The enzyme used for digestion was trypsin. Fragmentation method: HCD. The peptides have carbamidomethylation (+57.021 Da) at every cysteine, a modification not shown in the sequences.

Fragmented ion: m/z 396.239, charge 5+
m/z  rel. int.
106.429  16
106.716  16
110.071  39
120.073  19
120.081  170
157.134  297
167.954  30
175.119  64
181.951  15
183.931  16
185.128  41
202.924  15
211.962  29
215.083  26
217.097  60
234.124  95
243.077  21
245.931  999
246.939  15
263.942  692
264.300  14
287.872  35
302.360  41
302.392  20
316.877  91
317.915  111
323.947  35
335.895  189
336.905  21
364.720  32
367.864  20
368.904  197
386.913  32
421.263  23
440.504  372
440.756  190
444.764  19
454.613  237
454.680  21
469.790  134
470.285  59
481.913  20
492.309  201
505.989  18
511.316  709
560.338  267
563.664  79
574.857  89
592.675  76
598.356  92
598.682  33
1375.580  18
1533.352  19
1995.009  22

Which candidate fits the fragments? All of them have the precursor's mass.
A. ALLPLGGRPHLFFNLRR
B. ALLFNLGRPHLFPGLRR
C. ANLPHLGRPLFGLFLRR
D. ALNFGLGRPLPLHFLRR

ALNFGLGRPLPLHFLRR (D).

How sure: firm
Annotated peaks:
  110.071 H immonium
  120.081 F immonium
  157.134 a2
  175.119 y1
  185.128 b2
  364.720 y5++
  421.263 y6++
  454.613 y11+++
  469.790 y7++
  492.309 y12+++
  511.316 y13+++
  560.338 y14+++
  574.857 y9++
  598.356 y15+++